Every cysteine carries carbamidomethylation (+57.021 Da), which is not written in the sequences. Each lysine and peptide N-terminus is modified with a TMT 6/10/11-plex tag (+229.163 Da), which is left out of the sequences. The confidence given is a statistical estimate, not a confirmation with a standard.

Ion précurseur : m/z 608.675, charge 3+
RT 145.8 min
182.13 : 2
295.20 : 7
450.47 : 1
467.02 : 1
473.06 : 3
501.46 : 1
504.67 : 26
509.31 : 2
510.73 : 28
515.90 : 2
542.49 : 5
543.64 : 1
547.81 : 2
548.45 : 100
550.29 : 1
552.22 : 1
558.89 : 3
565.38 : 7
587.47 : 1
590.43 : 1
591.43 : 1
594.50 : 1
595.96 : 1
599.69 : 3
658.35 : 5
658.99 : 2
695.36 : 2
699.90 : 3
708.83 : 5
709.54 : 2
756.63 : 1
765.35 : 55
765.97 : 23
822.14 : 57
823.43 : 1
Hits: {"EQGKEVGETLLY": "almost certain"}
Modified residues: only the fixed ones
Elemental formula: C76[13C]8H136N16[15N]2O26
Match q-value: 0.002
Taxon: Rattus norvegicus
Specificity: one end was not made by the enzyme
Fragment ions: y2 (295.20), b6^2 (565.38), b8^2 (658.35), b9-18^2 (699.90), b9^2 (708.83), b10^2 (765.35), b11^2 (822.14)

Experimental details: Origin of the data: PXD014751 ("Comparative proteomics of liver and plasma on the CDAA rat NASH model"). Taxonomy: Rattus norvegicus. The digesting enzyme was trypsin. Acquisition: CID on Orbitrap Fusion Lumos. The fragment scans are low resolution (about ±0.5 m/z).